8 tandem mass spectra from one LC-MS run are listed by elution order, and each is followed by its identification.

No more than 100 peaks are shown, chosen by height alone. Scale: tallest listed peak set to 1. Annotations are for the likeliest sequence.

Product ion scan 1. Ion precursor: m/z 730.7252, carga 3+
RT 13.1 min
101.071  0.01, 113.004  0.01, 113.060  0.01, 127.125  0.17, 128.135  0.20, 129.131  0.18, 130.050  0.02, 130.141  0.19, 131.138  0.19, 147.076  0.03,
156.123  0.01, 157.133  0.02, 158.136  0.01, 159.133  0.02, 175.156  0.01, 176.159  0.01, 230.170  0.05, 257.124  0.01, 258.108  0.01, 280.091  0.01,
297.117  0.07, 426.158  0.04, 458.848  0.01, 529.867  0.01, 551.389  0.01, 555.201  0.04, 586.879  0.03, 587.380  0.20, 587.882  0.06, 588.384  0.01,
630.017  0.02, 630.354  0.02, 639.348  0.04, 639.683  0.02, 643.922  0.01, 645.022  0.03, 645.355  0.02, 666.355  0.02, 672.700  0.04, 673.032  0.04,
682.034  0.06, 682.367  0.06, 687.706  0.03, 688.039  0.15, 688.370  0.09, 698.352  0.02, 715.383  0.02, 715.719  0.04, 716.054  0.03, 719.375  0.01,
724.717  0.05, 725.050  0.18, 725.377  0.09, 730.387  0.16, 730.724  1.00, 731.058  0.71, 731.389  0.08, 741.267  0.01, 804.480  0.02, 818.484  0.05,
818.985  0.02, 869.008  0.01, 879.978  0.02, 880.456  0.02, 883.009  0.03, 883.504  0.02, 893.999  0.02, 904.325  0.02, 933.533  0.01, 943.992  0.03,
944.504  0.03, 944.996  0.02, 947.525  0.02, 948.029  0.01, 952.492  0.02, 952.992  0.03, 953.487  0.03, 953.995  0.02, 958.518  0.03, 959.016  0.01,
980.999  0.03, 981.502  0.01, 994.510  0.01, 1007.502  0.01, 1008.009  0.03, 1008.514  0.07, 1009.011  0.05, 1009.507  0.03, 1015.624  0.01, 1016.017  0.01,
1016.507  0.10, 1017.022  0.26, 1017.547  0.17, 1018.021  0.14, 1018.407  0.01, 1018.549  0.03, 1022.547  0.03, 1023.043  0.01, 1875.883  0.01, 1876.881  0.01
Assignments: y1 +Q 147.076, y3 +E[+21.9819]Q 426.158, y4 +E 555.201, y6 +GE 741.267, y7 +Y 904.325, b3^2 +[+229.1629]-K[+229.1629]K[+229.1629]N 529.867, b4^2 +D 587.380, b5^2 +I 643.922, b8^2 +YGE 818.484, b9^2 +E 883.009, b10^2 +E[+21.9819] 958.518, b11^2 +Q 1022.547, y2-H2O 257.124, y2-NH3 258.108, precursor-H2O^3 724.717, precursor-NH3^3 725.050, precursor^3 730.724, immonium Q 101.071, tag ion 230.170, reporter 127.125, reporter 128.135, reporter 129.131, reporter 130.141, reporter 131.138, b4^2 iso1 587.882, b4^2 iso2 588.384, precursor^3 iso1 731.058, precursor^3 iso2 731.389, b8^2 iso1 818.985, b9^2 iso1 883.504, b10^2 iso1 959.016, b11^2 iso1 1023.043
Top hit: [+229.1629]-K[+229.1629]K[+229.1629]NDIYGEEEQQ with a sodium ion in place of a proton (+21.982 Da); the site is not settled
Probability correct: 90%
Alternatives: n/a

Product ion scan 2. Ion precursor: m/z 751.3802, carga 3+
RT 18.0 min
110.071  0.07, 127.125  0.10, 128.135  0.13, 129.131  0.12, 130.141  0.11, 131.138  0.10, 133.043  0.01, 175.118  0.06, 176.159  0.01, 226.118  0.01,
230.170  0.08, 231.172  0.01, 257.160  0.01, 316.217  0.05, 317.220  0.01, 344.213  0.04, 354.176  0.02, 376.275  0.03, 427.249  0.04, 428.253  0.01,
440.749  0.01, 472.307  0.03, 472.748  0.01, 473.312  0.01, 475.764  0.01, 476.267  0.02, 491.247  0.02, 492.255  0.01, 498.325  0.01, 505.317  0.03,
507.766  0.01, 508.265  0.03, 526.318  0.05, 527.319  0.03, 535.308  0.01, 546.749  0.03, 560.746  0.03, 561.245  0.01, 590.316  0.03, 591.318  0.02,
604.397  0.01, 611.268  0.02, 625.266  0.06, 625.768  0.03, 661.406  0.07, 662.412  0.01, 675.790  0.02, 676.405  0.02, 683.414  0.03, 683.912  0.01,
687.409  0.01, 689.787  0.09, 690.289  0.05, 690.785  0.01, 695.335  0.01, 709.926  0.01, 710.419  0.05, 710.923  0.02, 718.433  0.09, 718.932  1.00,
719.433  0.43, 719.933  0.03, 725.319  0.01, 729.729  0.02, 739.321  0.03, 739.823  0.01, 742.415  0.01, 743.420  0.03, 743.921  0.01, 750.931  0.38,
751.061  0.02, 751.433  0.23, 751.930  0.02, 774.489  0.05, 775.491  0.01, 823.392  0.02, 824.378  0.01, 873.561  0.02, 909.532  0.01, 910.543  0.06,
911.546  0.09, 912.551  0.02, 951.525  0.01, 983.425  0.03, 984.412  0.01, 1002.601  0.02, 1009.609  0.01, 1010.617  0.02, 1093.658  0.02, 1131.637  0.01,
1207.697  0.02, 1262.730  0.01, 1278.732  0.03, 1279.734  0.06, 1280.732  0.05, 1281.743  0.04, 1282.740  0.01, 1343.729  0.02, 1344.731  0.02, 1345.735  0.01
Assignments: y1 +K[+229.1629] 376.275, y2 +E 505.317, y4 +GV 661.406, y5 +L 774.489, y6 +V 873.561, y7 +E 1002.601, y8 +E 1131.637, b3 +[+229.1629]-YAA 535.308, b4 +C[+57.0215] 695.335, b5 +Q 823.392, b6 +C[+57.0215] 983.425, b7^2 +H 560.746, b8^2 +E 625.266, b9^2 +E 689.787, b10^2 +V 739.321, b12^2 +LG 824.378, immonium H 110.071, immonium C(cam) 133.043, tag ion 230.170, reporter 127.125, reporter 128.135, reporter 129.131, reporter 130.141, reporter 131.138, tag ion iso1 231.172, b7^2 iso1 561.245, b8^2 iso1 625.768, y4 iso1 662.412, b9^2 iso1 690.289, b9^2 iso2 690.785, b10^2 iso1 739.823, y5 iso1 775.491
Top hit: [+229.1629]-YAAC[+57.0215]QC[+57.0215]HEEVLGVEK[+229.1629] selected as M+1
Probability correct: 99%
Alternatives: n/a

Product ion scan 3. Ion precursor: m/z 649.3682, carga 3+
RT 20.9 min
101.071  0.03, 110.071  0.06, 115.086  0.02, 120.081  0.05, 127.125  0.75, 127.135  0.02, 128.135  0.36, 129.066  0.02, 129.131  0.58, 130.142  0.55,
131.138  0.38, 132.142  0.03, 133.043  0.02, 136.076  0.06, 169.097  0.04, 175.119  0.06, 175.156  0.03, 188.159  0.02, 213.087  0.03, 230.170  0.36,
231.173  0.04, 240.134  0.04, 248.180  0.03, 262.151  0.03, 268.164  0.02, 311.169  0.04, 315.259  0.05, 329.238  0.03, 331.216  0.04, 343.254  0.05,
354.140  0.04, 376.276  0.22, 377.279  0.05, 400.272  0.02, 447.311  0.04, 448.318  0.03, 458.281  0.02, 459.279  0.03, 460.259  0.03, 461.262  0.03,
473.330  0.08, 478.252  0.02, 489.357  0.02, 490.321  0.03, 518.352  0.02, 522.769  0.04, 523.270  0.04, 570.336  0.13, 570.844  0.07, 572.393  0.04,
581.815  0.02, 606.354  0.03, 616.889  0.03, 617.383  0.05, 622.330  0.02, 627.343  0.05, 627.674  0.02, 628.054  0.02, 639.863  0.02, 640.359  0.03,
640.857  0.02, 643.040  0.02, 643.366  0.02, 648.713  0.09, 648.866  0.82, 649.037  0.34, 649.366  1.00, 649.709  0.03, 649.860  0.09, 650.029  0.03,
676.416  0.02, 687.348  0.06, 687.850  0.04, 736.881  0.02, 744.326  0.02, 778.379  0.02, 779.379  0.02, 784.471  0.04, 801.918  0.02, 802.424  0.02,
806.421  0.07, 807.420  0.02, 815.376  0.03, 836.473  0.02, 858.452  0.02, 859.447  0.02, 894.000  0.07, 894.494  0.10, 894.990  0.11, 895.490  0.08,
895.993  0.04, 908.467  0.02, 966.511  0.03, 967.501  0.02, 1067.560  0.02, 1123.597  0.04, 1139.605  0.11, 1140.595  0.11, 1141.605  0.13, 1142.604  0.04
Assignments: y1 +K[+229.1629] 376.276, y2 +P 473.330, y3 +V 572.393, y5 +PD 784.471, y9^2 570.336, y13^2 801.918, b1 +[+229.1629]-L 343.254, b2 +F 490.321, b5 +SND 806.421, b11^2 687.348, b12^2 +V 736.881, b6-H2O 859.447, a1 315.259, precursor-NH3^3 643.366, immonium F 120.081, tag ion 230.170, reporter 127.125, reporter 127.135, reporter 128.135, reporter 129.131, reporter 130.142, reporter 131.138, reporter iso1 132.142, tag ion iso1 231.173, y1 iso1 377.279, b11^2 iso1 687.850, y13^2 iso1 802.424, b5 iso1 807.420
Top hit: [+229.1629]-LFSNDAGARPDVPK[+229.1629] selected as M+1
Probability correct: 99%
Alternatives: n/a

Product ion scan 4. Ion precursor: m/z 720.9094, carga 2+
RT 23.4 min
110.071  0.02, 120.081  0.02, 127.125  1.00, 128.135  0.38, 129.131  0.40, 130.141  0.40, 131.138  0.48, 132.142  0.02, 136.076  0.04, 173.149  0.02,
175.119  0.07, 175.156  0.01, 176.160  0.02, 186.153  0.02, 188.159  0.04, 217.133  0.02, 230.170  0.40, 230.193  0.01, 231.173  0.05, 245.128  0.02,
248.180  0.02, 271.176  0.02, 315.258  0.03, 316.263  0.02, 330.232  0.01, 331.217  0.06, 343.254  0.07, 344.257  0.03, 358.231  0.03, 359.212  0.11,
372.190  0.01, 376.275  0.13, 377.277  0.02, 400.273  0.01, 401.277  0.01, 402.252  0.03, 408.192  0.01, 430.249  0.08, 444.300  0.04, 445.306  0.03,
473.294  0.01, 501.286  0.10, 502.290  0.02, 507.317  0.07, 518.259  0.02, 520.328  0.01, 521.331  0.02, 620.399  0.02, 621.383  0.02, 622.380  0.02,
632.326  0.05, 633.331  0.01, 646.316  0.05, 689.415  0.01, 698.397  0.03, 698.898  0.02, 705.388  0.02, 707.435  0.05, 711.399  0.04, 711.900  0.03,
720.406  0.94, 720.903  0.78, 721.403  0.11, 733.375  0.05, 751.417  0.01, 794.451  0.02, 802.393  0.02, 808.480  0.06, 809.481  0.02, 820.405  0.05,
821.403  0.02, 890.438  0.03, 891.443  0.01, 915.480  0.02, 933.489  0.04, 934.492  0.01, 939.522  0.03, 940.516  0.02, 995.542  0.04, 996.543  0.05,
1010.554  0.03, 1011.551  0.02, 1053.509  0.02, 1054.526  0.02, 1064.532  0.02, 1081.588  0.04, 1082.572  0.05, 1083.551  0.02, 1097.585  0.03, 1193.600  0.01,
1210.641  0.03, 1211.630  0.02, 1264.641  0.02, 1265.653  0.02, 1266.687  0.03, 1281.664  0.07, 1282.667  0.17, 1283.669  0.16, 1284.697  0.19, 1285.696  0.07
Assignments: y1 +K[+229.1629] 376.275, y2 +M 507.317, y3 +L 620.399, y4 +S 707.435, y5 +T 808.480, y6 +M 939.522, y7 +A 1010.554, y8 +A 1081.588, b1 +[+229.1629]-E 359.212, b2 +A 430.249, b3 +A 501.286, b4 +M 632.326, b5 +T 733.375, b6 +S 820.405, b7 +L 933.489, b8 +M 1064.532, y4-H2O 689.415, b6-H2O 802.393, b7-H2O 915.480, a1 331.217, a2 402.252, a3 473.294, precursor-H2O^2 711.399, precursor^2 720.406, tag ion 230.170, reporter 127.125, reporter 128.135, reporter 129.131, reporter 130.141, reporter 131.138, reporter iso1 132.142, tag ion iso1 231.173, y1 iso1 377.277, b3 iso1 502.290, b4 iso1 633.331, precursor-H2O^2 iso1 711.900, precursor^2 iso1 720.903, precursor^2 iso2 721.403, y5 iso1 809.481, b6 iso1 821.403, b7 iso1 934.492, y7 iso1 1011.551
Top hit: [+229.1629]-EAAMTSLMK[+229.1629] selected as M+1
Probability correct: 90%
Alternatives: n/a

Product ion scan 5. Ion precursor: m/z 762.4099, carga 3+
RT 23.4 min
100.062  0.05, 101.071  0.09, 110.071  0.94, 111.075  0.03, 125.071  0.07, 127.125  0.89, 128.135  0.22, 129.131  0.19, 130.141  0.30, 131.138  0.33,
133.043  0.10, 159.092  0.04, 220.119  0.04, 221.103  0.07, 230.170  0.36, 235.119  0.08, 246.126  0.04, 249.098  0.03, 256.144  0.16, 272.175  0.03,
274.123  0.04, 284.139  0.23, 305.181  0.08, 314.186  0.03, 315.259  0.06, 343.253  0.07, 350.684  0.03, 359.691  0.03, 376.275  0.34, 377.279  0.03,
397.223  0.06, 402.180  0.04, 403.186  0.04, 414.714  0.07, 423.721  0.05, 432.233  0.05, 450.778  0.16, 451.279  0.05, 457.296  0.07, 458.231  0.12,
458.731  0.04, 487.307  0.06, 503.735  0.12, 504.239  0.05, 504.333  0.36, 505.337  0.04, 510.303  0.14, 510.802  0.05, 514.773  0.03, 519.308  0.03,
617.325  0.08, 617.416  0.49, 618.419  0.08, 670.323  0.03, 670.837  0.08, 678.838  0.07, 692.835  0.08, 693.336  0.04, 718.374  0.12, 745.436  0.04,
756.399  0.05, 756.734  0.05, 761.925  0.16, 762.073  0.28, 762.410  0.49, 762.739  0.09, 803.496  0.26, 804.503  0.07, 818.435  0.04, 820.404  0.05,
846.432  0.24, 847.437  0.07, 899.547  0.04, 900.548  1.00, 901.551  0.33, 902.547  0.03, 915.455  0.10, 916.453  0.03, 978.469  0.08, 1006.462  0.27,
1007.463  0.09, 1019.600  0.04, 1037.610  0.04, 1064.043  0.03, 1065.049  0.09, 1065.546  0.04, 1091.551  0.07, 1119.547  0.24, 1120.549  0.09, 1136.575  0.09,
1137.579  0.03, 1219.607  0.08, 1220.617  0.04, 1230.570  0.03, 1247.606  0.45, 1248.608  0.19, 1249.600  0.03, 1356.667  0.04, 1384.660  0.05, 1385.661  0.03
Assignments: y1 +K[+229.1629] 376.275, y2 +Q 504.333, y3 +L 617.416, y4 +W 803.496, y5 +P 900.548, y5^2 450.778, y6 +H 1037.610, y6^2 519.308, b1 +[+229.1629]-L 343.253, b2 +N 457.296, b3 +C[+57.0215] 617.325, b4 +T 718.374, b5 +Q 846.432, b6 +C[+57.0215] 1006.462, b7 +L 1119.547, b8 +Q 1247.606, b9 +H 1384.660, b9^2 692.835, y2-NH3 487.307, b8-NH3 1230.570, a1 315.259, a5 818.435, a6 978.469, a7 1091.551, a8 1219.607, a9 1356.667, precursor-NH3^3 756.399, precursor^3 762.073, int. HP 235.119, int. C[+57.0215]L-CO 246.126, int. PW-CO 256.144, int. C[+57.0215]L 274.123, int. PW 284.139, int. PWL 397.223, int. QC[+57.0215]L 402.180, immonium Q 101.071, immonium H 110.071, immonium C(cam) 133.043, immonium W 159.092, tag ion 230.170, reporter 127.125, reporter 128.135, reporter 129.131, reporter 130.141, reporter 131.138, immonium H iso1 111.075, y1 iso1 377.279, y5^2 iso1 451.279, y2 iso1 505.337, y3 iso1 618.419, b9^2 iso1 693.336, precursor-NH3^3 iso1 756.734, precursor^3 iso1 762.410, precursor^3 iso2 762.739, y4 iso1 804.503, b5 iso1 847.437, y5 iso1 901.551, y5 iso2 902.547, b6 iso1 1007.463, b7 iso1 1120.549, a8 iso1 1220.617, b8 iso1 1248.608, b9 iso1 1385.661
Top hit: [+229.1629]-LNC[+57.0215]TQC[+57.0215]LQHPWLQK[+229.1629] selected as M+1
Probability correct: 99%
Alternatives: n/a

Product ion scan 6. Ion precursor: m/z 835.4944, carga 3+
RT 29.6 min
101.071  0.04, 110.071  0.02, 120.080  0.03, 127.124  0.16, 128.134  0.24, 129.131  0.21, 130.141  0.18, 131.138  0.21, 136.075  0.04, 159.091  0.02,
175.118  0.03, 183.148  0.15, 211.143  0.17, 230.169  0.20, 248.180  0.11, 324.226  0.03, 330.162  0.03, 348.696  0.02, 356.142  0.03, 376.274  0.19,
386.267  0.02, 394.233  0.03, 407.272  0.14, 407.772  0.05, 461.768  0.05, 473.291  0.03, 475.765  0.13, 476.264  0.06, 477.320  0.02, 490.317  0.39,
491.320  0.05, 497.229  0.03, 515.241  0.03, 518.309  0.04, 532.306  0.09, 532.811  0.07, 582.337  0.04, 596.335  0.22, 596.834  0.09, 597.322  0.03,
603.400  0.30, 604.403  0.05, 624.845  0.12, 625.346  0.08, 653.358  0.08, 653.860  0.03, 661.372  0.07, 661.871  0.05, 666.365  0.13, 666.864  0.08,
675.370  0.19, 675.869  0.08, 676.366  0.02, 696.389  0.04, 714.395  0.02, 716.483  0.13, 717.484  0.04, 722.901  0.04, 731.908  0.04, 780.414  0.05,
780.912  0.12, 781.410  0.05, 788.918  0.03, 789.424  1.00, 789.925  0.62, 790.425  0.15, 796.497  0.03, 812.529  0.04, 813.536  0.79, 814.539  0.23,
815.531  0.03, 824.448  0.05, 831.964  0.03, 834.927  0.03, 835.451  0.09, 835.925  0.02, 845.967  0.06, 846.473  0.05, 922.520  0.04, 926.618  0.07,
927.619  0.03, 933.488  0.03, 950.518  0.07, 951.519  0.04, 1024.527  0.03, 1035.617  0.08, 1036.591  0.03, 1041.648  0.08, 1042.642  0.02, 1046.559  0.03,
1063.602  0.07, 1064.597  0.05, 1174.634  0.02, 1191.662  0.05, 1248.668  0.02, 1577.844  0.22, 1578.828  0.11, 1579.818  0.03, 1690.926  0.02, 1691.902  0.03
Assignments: y1 +K[+229.1629] 376.274, y2 +N 490.317, y3 +I 603.400, y4 +L 716.483, y5 +P 813.536, y5^2 407.272, y6 +I 926.618, y7 +D 1041.648, b1 +[+229.1629]-R 386.267, b5^2 394.233, b6 +Y 950.518, b6^2 475.765, b7 +I 1063.602, b7^2 532.306, b8 +Q 1191.662, b8^2 596.335, b9^2 +G 624.845, b10^2 +T 675.370, b11^2 +L 731.908, b12 +D 1577.844, b12^2 789.424, b13 +I 1690.926, b13^2 845.967, y2-NH3 473.291, b6-NH3 933.488, b8-NH3 1174.634, b10-H2O^2 666.365, b11-H2O^2 722.901, b12-H2O^2 780.414, b12-NH3^2 780.912, a6 922.520, int. IP-CO 183.148, int. IP 211.143, int. IPL 324.226, int. TLD 330.162, immonium Q 101.071, immonium Y 136.075, tag ion 230.169, reporter 127.124, reporter 128.134, reporter 129.131, reporter 130.141, reporter 131.138, y5^2 iso1 407.772, b6^2 iso1 476.264, y2 iso1 491.320, b7^2 iso1 532.811, b8^2 iso1 596.834, y3 iso1 604.403, b9^2 iso1 625.346, b10-H2O^2 iso1 666.864, b10^2 iso1 675.869, b10^2 iso2 676.366, y4 iso1 717.484, b12-NH3^2 iso1 781.410, b12^2 iso1 789.925, b12^2 iso2 790.425, y5 iso1 814.539, b13^2 iso1 846.473, y6 iso1 927.619, b6 iso1 951.519, b7 iso1 1064.597
Top hit: [+229.1629]-RVTNSYIQGTLDIPLINK[+229.1629] selected as M+1
Probability correct: 99%
Alternatives: n/a

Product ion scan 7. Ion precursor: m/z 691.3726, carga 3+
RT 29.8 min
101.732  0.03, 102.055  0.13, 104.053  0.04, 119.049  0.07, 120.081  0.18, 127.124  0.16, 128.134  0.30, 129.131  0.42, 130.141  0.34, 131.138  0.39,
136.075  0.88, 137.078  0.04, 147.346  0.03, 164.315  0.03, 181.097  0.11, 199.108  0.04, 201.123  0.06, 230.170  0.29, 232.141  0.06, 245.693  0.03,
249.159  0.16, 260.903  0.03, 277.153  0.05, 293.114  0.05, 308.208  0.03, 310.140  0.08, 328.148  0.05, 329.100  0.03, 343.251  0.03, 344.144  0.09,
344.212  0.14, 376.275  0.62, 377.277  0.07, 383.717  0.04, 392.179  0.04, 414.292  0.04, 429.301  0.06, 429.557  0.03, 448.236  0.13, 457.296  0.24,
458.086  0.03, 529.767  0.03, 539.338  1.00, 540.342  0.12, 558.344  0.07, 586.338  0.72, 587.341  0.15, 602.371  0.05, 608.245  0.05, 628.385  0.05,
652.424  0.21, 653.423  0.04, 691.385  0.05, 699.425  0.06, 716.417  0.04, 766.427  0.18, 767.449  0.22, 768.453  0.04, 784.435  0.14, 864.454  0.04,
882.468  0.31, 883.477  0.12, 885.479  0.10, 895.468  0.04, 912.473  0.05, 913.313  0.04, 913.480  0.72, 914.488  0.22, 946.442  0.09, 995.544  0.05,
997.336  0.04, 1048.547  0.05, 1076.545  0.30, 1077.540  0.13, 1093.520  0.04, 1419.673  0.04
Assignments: y1 +K[+229.1629] 376.275, y2 +Y 539.338, y3 +L 652.424, y4 +D 767.449, y5 +D 882.468, y6 +I 995.544, y12^2 864.454, b1 +[+229.1629]-N 344.212, b2 +I 457.296, b3 +E 586.338, b5 +PT 784.435, b6 +E 913.480, b7 +Y 1076.545, b10 +IDD 1419.673, b5-H2O 766.427, b6-H2O 895.468, a2 429.301, a3 558.344, a6 885.479, a7 1048.547, int. PT-H2O 181.097, int. PT 199.108, int. YI-CO 249.159, int. YI 277.153, int. EY 293.114, int. EPT-H2O 310.140, int. EPT 328.148, int. IDD 344.144, int. YID 392.179, immonium E 102.055, immonium Y 136.075, tag ion 230.170, reporter 127.124, reporter 128.134, reporter 129.131, reporter 130.141, reporter 131.138, immonium Y iso1 137.078, y1 iso1 377.277, y2 iso1 540.342, b3 iso1 587.341, y3 iso1 653.423, y4 iso1 768.453, y5 iso1 883.477, b6 iso1 914.488, b7 iso1 1077.540
Top hit: [+229.1629]-NIEPTEYIDDLYK[+229.1629] selected as M+1
Probability correct: 99%
Alternatives: n/a

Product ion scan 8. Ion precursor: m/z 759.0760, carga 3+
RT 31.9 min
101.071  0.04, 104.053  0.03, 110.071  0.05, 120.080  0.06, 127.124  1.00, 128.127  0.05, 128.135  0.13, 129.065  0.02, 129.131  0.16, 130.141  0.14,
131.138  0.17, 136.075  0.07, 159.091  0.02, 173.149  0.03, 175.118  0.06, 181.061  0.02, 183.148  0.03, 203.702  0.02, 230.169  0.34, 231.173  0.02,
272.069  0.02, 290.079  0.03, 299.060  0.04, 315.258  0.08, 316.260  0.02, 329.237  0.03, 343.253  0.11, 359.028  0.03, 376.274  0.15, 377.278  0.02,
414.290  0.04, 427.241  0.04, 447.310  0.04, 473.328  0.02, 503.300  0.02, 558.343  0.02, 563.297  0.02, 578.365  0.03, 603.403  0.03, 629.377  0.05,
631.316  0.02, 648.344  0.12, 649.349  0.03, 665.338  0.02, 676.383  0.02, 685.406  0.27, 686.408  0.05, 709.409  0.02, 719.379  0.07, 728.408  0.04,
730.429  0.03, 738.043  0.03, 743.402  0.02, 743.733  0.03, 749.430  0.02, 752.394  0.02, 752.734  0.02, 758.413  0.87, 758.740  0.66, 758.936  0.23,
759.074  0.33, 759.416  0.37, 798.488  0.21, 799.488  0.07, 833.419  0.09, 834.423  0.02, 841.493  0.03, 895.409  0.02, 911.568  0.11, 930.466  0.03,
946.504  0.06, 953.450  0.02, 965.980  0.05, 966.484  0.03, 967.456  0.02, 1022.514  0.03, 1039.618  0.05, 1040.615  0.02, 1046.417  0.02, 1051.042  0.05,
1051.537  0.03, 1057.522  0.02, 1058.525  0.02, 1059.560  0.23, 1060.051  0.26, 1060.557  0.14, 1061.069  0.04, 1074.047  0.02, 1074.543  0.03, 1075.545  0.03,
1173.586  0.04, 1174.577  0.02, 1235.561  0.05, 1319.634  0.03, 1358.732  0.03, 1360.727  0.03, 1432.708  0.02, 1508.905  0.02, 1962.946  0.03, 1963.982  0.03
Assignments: y1 +R 175.118, y5 648.344, y6 +A 719.379, y7 +N 833.419, y8 +L 946.504, y10 +C[+57.0215]E 1235.561, b1 +[+229.1629]-V 329.237, b4 +QLD 685.406, b5 +I 798.488, b6 +I 911.568, b7 +Q 1039.618, y5-NH3 631.316, y9-H2O 1057.522, y9-NH3 1058.525, precursor^3 758.740, immonium Q 101.071, immonium F 120.080, tag ion 230.169, reporter 127.124, reporter 128.127, reporter 128.135, reporter 129.131, reporter 130.141, reporter 131.138, tag ion iso1 231.173, y5 iso1 649.349, b4 iso1 686.408, precursor^3 iso1 759.074, precursor^3 iso2 759.416, b5 iso1 799.488, y7 iso1 834.423, b7 iso1 1040.615
Top hit: [+229.1629]-VQLDIIQC[+57.0215]ELNAPTQFR selected as M+1
Probability correct: 99%
Alternatives: n/a

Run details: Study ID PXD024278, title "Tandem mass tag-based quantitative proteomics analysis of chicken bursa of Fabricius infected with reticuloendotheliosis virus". Sample source (organism): Gallus gallus. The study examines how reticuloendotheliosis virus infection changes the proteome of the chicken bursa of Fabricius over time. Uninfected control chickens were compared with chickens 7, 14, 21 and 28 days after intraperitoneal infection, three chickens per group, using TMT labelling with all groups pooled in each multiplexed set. Sample conditions: strain: specific-pathogen-free chicken; material: bursa of Fabricius; fraction: 5. enzyme=trypsin. The fragmentation method was HCD, and the measurements were made on Q Exactive Plus.